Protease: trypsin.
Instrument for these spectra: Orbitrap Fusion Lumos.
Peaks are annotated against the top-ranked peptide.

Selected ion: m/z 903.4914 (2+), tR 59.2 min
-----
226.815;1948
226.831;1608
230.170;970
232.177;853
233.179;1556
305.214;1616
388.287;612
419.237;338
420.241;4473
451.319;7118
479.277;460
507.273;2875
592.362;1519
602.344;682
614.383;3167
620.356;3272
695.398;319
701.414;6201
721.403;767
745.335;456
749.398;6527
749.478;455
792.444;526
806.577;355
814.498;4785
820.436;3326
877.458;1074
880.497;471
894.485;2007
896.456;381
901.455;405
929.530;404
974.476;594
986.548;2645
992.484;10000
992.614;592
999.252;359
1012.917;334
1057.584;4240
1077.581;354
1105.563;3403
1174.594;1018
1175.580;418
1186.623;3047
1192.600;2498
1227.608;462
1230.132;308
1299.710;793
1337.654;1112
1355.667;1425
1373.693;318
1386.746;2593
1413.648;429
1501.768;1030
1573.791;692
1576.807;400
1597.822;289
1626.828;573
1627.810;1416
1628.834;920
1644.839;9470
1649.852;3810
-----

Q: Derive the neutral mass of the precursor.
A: Take the m/z, subtract 1.00728, multiply what remains by 2, and you get 1804.968 Da.

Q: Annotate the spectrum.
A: 451.319 = y1 +K[+304.2071]; 614.383 = y2 +Y; 701.414 = y3 +S; 814.498 = y4 +I; 929.530 = y5 +D; 986.548 = y6 +G; 1057.584 = y7 +A; 1186.623 = y8 +E; 1299.710 = y9 +I; 1386.746 = y10 +S; 420.241 = b1 +[+304.2071]-D; 507.273 = b2 +S; 620.356 = b3 +I; 749.398 = b4 +E; 820.436 = b5 +A; 877.458 = b6 +G; 992.484 = b7 +D; 1105.563 = b8 +I; 1192.600 = b9 +S; 1355.667 = b10 +Y; 602.344 = b3-H2O; 974.476 = b7-H2O; 1174.594 = b9-H2O; 1337.654 = b10-H2O; 479.277 = a2; 592.362 = a3; 721.403 = a4; 792.444 = a5; 1077.581 = a8; 894.485 = prec-H2O^2; 305.214 = whole tag

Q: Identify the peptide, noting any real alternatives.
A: [+304.2071]-DSIEAGDISYK[+304.2071] (confidence 99%)

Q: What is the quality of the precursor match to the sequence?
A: theoretical_mz=903.4925; error=-1.2 ppm.

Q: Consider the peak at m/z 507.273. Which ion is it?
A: The peak at m/z 507.273 is the ion b2, which here means the first 2 residues (DS), charge 1+.

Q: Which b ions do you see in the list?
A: b1, b2, b3, b4, b5, b6, b7, b8, b9 and b10.